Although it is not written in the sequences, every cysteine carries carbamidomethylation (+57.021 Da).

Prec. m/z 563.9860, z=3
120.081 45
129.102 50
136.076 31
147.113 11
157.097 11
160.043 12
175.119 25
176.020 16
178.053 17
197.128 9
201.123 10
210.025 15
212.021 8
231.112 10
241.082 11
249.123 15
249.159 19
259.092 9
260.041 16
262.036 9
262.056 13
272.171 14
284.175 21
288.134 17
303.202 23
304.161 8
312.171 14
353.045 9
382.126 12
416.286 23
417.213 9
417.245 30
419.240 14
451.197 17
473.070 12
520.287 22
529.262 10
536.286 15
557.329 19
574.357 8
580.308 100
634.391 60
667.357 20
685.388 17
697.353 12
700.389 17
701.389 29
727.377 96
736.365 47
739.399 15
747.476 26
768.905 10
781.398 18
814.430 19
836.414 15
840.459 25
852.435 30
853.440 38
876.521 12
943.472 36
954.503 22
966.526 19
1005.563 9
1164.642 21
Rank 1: KVESLQEEIAFLK[Formyl]K [85%]
Modifications: formylation on K13
Calculated mass: 1688.9349 Da
Precursor mass error: +0.8 ppm
Intensity explained: 25%
Cleavages seen: 8 of 13
Precursor neutral mass: 1688.936 Da
Order not shown by the fragments: K1-L5, A10-F11
Fragment annotation:
120.081 45 Imm-F
129.102 50 y(1)-18
136.076 31 none
147.113 11 y(1)
157.097 11 none
160.043 12 none
175.119 25 none
176.020 16 none
178.053 17 none
197.128 9 none
201.123 10 none
210.025 15 none
212.021 8 none
231.112 10 none
241.082 11 none
249.123 15 none
249.159 19 none
259.092 9 none
260.041 16 none
262.036 9 none
262.056 13 none
272.171 14 none
284.175 21 none
288.134 17 none
303.202 23 y(2)
304.161 8 none
312.171 14 none
353.045 9 none
382.126 12 none
416.286 23 y(3)
417.213 9 none
417.245 30 none
419.240 14 none
451.197 17 none
473.070 12 none
520.287 22 none
529.262 10 none
536.286 15 none
557.329 19 b(5)
574.357 8 none
580.308 100 none
634.391 60 y(5)
667.357 20 none
685.388 17 b(6)
697.353 12 none
700.389 17 none
701.389 29 none
727.377 96 none
736.365 47 none
739.399 15 none
747.476 26 y(6)
768.905 10 none
781.398 18 none
814.430 19 b(7)
836.414 15 none
840.459 25 none
852.435 30 none
853.440 38 none
876.521 12 y(7)
943.472 36 b(8)
954.503 22 none
966.526 19 none
1005.563 9 y(8)
1164.642 21 none

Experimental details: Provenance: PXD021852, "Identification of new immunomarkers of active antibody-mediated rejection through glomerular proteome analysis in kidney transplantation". Sample species: Homo sapiens. Proteolysis: trypsin. MS used: Orbitrap Fusion Lumos.